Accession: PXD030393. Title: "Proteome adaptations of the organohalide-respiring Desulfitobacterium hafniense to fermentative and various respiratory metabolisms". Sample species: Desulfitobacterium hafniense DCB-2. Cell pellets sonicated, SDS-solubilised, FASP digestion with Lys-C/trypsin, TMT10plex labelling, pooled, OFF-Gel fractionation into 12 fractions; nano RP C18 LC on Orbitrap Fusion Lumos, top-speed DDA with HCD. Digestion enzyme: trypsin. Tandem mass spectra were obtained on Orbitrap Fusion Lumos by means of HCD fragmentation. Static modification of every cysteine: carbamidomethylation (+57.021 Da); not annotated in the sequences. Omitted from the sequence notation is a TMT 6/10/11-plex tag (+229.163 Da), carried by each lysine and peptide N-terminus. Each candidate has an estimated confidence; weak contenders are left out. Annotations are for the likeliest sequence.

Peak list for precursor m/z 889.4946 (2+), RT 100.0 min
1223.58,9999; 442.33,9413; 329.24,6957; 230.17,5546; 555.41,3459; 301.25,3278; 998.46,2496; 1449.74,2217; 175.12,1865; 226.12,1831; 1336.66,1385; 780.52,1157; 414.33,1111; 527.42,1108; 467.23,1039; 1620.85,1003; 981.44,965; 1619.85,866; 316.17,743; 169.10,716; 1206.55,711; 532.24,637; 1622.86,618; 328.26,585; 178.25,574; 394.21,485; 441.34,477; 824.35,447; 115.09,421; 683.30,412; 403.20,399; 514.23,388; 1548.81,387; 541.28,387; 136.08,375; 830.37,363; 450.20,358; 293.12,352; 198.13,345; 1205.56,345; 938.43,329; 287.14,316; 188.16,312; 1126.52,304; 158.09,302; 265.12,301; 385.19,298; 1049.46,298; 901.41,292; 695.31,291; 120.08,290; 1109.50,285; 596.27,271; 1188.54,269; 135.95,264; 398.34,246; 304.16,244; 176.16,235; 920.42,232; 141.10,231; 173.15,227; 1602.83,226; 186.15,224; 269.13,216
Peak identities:
175.12	y1 +R
304.16	y2 +E
467.23	y3 +Y
596.27	y4 +E
683.30	y5 +S
830.37	y6 +F
901.41	y7 +A
998.46	y8 +P
1126.52	y9 +Q
1223.58	y10 +P
1336.66	y11 +I
1449.74	y12 +L
329.24	b1 +V
442.33	b2 +L
555.41	b3 +I
780.52	b5 +PQ
158.09	y1-17
287.14	y2-17
450.20	y3-17
981.44	y8-17
1109.50	y9-17
1205.56	y10-18
1206.55	y10-17
301.25	a1
414.33	a2
527.42	a3
141.10	internal PA-28
169.10	internal PA
198.13	internal PQ-28
226.12	internal PQ
265.12	internal EY-28
293.12	internal EY
316.17	internal PAF
394.21	internal PQPA
403.20	internal PAFS
532.24	internal PAFSE
541.28	internal PQPAF
695.31	internal PAFSEY
120.08	imm(F)
136.08	imm(Y)
230.17	cleaved tag
Suggested sequence: VLIPQPAFSEYER (confidence 0.99)
Modifications: only the fixed ones
Calculated mass: 1776.9613 Da
Precursor mass error: +7.5 ppm
Precursor neutral mass: 1776.975 Da
Order taken from the database: none